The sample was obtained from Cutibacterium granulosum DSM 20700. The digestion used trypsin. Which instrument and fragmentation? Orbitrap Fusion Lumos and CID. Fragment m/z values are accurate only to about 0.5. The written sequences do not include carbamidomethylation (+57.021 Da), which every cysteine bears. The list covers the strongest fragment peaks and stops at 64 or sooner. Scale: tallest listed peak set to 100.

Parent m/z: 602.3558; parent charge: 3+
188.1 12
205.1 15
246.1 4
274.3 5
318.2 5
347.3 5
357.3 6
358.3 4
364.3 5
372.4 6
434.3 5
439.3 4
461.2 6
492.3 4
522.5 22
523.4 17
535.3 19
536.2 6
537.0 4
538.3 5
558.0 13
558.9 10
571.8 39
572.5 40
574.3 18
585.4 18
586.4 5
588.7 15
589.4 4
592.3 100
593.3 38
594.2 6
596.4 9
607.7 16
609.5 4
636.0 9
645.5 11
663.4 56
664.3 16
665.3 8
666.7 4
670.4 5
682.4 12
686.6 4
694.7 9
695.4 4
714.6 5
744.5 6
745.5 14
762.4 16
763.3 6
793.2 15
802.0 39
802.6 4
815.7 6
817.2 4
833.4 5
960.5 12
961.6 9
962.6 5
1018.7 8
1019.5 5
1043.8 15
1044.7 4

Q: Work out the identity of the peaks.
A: 274.3 -> y2 +VR, 434.3 -> y3 +C, 535.3 -> y4 +T, 592.3 -> y5 +G, 663.4 -> y6 +A, 762.4 -> y7 +V, 492.3 -> b4, 1043.8 -> b9, 522.5 -> b9++, 571.8 -> b10++ +V, 607.7 -> b11++ +A, 636.0 -> b12++ +G, 686.6 -> b13++ +T, 574.3 -> y5-H2O, 744.5 -> y7-H2O, 745.5 -> y7-NH3, 596.4 -> precursor-H2O+++, 536.2 -> y4 isotope, 593.3 -> y5 isotope, 664.3 -> y6 isotope, 763.3 -> y7 isotope, 1044.7 -> b9 isotope

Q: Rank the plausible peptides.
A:
1. KILHIPDLLVAGTCVR (0.99)

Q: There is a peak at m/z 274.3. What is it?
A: The ion observed at m/z 274.3 is y2. It represents the last 2 residues (VR), charge 1+.

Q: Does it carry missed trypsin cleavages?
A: 1 in total, after K1.

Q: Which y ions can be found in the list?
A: y2, y3, y4, y5, y6 and y7.

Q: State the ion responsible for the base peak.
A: m/z 592.3, ion y5, the last 5 residues (GTCVR), charge 1+.